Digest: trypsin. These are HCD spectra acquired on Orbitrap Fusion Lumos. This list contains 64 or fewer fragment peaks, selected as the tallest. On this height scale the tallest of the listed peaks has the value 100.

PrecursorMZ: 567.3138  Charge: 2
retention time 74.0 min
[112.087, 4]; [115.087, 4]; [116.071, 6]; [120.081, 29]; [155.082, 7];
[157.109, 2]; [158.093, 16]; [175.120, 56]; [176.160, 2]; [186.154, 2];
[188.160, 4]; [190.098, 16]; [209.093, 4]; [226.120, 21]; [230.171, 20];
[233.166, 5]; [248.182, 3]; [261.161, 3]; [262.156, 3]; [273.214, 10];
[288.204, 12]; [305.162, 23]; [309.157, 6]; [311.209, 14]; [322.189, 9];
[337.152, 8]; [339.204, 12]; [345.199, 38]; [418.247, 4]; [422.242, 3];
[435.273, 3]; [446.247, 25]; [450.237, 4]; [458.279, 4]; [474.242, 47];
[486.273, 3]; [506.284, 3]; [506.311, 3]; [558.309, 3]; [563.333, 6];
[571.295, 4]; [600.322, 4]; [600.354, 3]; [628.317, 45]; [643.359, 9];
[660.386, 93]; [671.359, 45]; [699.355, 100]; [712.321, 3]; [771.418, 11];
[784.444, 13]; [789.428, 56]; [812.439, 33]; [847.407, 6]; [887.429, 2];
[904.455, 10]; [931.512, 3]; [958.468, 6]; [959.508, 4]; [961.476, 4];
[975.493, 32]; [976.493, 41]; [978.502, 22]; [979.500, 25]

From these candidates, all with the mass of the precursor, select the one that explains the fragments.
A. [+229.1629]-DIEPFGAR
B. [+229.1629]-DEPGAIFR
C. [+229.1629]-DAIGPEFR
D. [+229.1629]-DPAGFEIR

B

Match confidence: 0.99
Matched peaks:
| m/z | ion |
|---|---|
| 175.120 | y1 |
| 322.189 | y2 |
| 435.273 | y3 |
| 506.311 | y4 |
| 563.333 | y5 |
| 660.386 | y6 |
| 789.428 | y7 |
| 345.199 | b1 |
| 474.242 | b2 |
| 571.295 | b3 |
| 628.317 | b4 |
| 699.355 | b5 |
| 812.439 | b6 |
| 959.508 | b7 |
| 157.109 | y1-H2O |
| 158.093 | y1-NH3 |
| 305.162 | y2-NH3 |
| 418.247 | y3-NH3 |
| 643.359 | y6-NH3 |
| 771.418 | y7-H2O |
| 446.247 | a2 |
| 600.322 | a4 |
| 671.359 | a5 |
| 784.444 | a6 |
| 931.512 | a7 |
| 558.309 | parent-H2O++ |
| 155.082 | internal PG |
| 226.120 | internal PGA |
| 233.166 | internal IF-CO |
| 261.161 | internal IF |
| 339.204 | internal PGAI |
| 486.273 | internal PGAIF |
| 112.087 | imm. R-NH3 |
| 120.081 | imm. F |
| 230.171 | intact tag |